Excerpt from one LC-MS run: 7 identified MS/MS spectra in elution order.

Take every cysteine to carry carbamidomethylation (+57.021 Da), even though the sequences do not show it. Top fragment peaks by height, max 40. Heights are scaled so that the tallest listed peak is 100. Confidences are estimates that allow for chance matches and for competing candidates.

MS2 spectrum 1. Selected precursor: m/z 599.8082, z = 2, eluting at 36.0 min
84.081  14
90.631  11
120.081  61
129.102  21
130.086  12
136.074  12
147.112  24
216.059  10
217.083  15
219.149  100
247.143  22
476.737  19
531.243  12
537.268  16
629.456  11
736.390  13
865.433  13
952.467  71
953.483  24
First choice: FVSEAKDFQK
Conf.: firm
Competing matches: none
Formula: C55H83N13O17; Error: -1.0 ppm; Matched intensity: 84%; Bonds covered: 5 of 9; Precursor neutral mass: 1197.602 Da
Annotation: {"84.081": "K-NH3 immonium", "120.081": "F immonium", "129.102": "y1-H2O+", "130.086": "y1-NH3+", "147.112": "y1+", "217.083": "int(SE)", "219.149": "a2+", "247.143": "b2+", "476.737": "y8++", "537.268": "y4+", "736.390": "y6+", "865.433": "y7+", "952.467": "y8+"}

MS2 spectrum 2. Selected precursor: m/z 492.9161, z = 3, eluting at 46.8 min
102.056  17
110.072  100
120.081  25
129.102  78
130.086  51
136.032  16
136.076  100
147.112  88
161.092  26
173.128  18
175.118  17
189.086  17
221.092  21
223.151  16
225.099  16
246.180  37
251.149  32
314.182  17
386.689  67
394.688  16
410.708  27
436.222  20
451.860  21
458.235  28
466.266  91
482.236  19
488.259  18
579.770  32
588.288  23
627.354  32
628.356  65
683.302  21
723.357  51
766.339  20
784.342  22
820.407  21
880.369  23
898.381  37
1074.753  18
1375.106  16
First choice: TSIHEDTNIGYVK
Conf.: firm
Competing matches: none
Formula: C64H101N17O23; Error: +0.6 ppm; Matched intensity: 61%; Bonds covered: 8 of 12; Precursor neutral mass: 1475.726 Da
Annotation: {"102.056": "E immonium", "110.072": "H immonium", "129.102": "y1-H2O+", "130.086": "y1-NH3+", "136.076": "Y immonium", "147.112": "y1+", "161.092": "a2+", "189.086": "b2+", "221.092": "int(GY)", "246.180": "y2+", "251.149": "int(IH)", "466.266": "y4+", "579.770": "y10-NH3++", "588.288": "y10++", "683.302": "b6+", "766.339": "b7-H2O+", "784.342": "b7+", "880.369": "b8-H2O+", "898.381": "b8+"}

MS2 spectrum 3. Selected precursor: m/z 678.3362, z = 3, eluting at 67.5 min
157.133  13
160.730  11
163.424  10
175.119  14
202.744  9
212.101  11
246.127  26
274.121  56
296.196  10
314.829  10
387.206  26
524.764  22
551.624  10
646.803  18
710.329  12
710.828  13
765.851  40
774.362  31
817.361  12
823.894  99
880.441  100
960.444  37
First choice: ICIVQQQDTIDRVCER
Conf.: good
Competing matches: none
Formula: C82H141N27O29S2; Error: +1.9 ppm; Matched intensity: 83%; Bonds covered: 7 of 15; Precursor neutral mass: 2031.987 Da
Annotation: {"175.119": "y1+", "246.127": "a2+", "274.121": "b2+", "387.206": "b3+", "524.764": "y8++", "710.329": "y11++", "710.828": "y11++ iso1", "765.851": "y12-NH3++", "774.362": "y12++", "817.361": "y6-NH3+", "823.894": "y13++", "880.441": "y14++", "960.444": "y15++"}

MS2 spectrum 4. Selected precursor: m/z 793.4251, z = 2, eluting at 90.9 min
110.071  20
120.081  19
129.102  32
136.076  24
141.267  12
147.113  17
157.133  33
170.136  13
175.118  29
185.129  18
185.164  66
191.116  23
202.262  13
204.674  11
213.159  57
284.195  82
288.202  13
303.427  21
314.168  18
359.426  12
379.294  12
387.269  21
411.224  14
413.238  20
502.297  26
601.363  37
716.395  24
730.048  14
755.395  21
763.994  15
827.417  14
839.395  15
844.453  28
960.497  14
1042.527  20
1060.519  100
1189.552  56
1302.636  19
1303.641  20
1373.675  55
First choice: LVALESEQDVDVIR
Conf.: firm
Competing matches: none
Formula: C68H116N18O25; Error: -0.2 ppm; Matched intensity: 70%; Bonds covered: 11 of 13; Precursor neutral mass: 1584.836 Da
Annotation: {"157.133": "int(AL-CO)", "175.118": "y1+", "185.129": "int(AL)", "185.164": "a2+", "213.159": "b2+", "284.195": "b3+", "288.202": "y2+", "314.168": "int(ALE)", "387.269": "y3+", "413.238": "int(VALE)", "502.297": "y4+", "601.363": "y5+", "716.395": "y6+", "827.417": "y7-NH3+", "844.453": "y7+", "1042.527": "y9-H2O+", "1060.519": "y9+", "1189.552": "y10+", "1302.636": "y11+", "1303.641": "y11+ iso1", "1373.675": "y12+"}

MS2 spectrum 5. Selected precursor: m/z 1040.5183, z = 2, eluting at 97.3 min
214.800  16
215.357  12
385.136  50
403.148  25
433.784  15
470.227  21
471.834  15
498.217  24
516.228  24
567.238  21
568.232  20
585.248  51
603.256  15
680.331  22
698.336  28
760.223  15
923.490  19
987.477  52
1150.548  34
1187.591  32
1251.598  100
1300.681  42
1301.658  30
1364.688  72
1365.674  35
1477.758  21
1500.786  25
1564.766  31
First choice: EGTDLSIITYGAM(ox)VHESLK
Conf.: good
Competing matches: none
Formula: C90H146N22O32S; Error: +1.3 ppm; Matched intensity: 74%; Bonds covered: 7 of 18; Precursor neutral mass: 2079.022 Da
Annotation: {"385.136": "b4-H2O+", "403.148": "b4+", "498.217": "b5-H2O+", "516.228": "b5+", "585.248": "b6-H2O+", "603.256": "b6+", "698.336": "b7-H2O+", "923.490": "y9-CH4SO+", "987.477": "y9+", "1150.548": "b11+", "1187.591": "y11-CH4SO+", "1251.598": "y11+", "1300.681": "y12-CH4SO+", "1364.688": "y12+", "1477.758": "y13+", "1500.786": "y14-CH4SO+", "1564.766": "y14+"}

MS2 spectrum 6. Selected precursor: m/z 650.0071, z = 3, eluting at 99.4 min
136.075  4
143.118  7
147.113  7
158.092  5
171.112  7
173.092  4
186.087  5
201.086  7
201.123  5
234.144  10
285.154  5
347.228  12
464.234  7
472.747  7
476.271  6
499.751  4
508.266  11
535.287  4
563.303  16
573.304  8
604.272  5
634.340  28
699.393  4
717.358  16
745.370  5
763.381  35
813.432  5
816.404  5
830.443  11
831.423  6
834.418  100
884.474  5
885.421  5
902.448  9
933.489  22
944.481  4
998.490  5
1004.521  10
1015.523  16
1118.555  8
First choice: MNKTELINAVAEASELSK
Conf.: firm
Competing matches: none
Formula: C82H142N22O30S; Error: +0.6 ppm; Matched intensity: 89%; Bonds covered: 13 of 17; Precursor neutral mass: 1946.999 Da
Annotation: {"143.118": "int(AV-CO)", "147.113": "y1+", "158.092": "int(NA-CO)", "171.112": "int(AV)", "173.092": "int(AE-CO)", "186.087": "int(NA)", "201.086": "int(AE)", "201.123": "int(LS)", "234.144": "y2+", "285.154": "int(NAV)", "347.228": "y3+", "464.234": "b8-NH3++", "472.747": "b8++", "476.271": "y4+", "499.751": "b9-NH3++", "508.266": "b9++", "563.303": "y5+", "604.272": "b5+", "634.340": "y6+", "717.358": "b6+", "745.370": "y7-H2O+", "763.381": "y7+", "816.404": "y8-H2O+", "830.443": "b7+", "834.418": "y8+", "933.489": "y9+", "944.481": "b8+", "998.490": "b9-NH3+", "1004.521": "y10+", "1015.523": "b9+", "1118.555": "y11+"}

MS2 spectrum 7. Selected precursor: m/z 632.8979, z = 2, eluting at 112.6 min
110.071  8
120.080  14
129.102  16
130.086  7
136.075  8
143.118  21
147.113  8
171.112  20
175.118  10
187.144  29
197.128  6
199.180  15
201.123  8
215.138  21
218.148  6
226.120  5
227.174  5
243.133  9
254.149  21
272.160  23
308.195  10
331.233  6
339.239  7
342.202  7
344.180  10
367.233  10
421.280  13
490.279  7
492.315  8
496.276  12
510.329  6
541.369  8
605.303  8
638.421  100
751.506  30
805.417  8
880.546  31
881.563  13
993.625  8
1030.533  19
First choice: GITLELPPIIAK
Conf.: firm
Competing matches: none
Formula: C60H105N13O16; Error: +0.8 ppm; Matched intensity: 79%; Bonds covered: 9 of 11; Precursor neutral mass: 1263.781 Da
Annotation: {"129.102": "y1-H2O+", "130.086": "y1-NH3+", "143.118": "a2+", "147.113": "y1+", "171.112": "b2+", "187.144": "int(IT-CO)", "197.128": "int(IT-H2O)", "199.180": "int(II-CO)", "201.123": "y2-NH3+", "215.138": "int(IT)", "218.148": "y2+", "227.174": "int(II)", "243.133": "int(LE)", "254.149": "b3-H2O+", "272.160": "b3+", "308.195": "int(LPP)", "331.233": "y3+", "344.180": "int(TLE)", "367.233": "b4-H2O+", "421.280": "int(LPPI)", "492.315": "int(PPIIA)", "496.276": "b5-H2O+", "541.369": "y5+", "638.421": "y6+", "751.506": "y7+", "880.546": "y8+", "993.625": "y9+"}

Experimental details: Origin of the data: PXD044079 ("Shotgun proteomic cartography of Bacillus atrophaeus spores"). This one is from Bacillus atrophaeus ATCC 9372. Experimental condition: strain: ATCC 9372; material: spores; extract: SDS-PAGE single band, trypsin digest. Digestion: trypsin. Measurements were performed with Q Exactive HF as the instrument.